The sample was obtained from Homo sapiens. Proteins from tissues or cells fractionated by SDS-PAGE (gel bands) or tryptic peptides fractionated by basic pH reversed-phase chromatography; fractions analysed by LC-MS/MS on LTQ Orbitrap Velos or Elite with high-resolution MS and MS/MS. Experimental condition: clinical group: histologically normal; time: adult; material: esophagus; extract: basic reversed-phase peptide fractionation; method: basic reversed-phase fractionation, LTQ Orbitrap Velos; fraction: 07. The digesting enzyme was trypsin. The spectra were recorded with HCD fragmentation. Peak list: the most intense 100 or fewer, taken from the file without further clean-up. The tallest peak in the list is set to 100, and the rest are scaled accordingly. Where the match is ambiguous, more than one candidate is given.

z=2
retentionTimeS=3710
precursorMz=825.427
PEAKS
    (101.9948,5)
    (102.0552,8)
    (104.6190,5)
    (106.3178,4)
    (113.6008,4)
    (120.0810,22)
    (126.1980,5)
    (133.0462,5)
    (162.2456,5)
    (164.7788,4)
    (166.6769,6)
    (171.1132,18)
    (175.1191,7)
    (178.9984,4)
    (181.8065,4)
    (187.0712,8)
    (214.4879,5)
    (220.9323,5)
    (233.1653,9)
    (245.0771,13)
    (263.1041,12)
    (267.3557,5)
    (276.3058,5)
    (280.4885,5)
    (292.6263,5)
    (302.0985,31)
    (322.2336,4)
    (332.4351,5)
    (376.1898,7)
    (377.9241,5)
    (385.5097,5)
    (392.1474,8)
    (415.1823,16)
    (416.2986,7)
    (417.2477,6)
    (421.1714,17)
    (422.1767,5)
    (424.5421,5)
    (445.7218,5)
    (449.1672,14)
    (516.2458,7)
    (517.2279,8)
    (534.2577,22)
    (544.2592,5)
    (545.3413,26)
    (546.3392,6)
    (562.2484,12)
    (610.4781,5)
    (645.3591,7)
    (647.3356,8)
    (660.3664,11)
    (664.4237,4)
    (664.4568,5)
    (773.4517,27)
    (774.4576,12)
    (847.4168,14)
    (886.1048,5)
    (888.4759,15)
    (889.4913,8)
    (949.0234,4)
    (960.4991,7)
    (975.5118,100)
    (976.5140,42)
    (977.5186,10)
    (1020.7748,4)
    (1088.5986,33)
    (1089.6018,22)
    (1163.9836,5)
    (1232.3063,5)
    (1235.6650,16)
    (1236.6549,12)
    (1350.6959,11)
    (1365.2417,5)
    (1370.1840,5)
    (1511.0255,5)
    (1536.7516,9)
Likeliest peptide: IGEDFISDLDQ(+0.98)LRK (99%)
Formula: C72H116N18O26 | Theoretical neutral mass: 1648.8308 Da | Bond coverage: 11 of 13 | Taxon: Homo sapiens | Measured neutral mass: 1648.839 Da
Peak identities:
| m/z | ion |
|---|---|
| 975.5118 | y8+ |
| 976.5140 | y8+ isotope |
| 1088.5986 | y9+ |
| 302.0985 | GED internal |
| 773.4517 | y6+ |
| 545.3413 | y4+ |
| 120.0810 | F immonium |
| 1089.6018 | y9+ isotope |
| 534.2577 | a5+ |
| 171.1132 | b2+ |
| 1235.6650 | y10+ |
| 415.1823 | b4+ |
| 888.4759 | y7+ |
| 449.1672 | GEDF internal |
| 245.0771 | ED internal |
| 263.1041 | DF internal |
| 562.2484 | b5+ |
| 774.4576 | y6+ isotope |
| 660.3664 | y5+ |
| 1350.6959 | y11+ |
| 977.5186 | y8+ 2nd isotope |
| 1536.7516 | y13+ |
| 102.0552 | E immonium |
| 392.1474 | EDF internal |
| 187.0712 | GE internal |
| 416.2986 | y3+ |
| 376.1898 | DFI internal |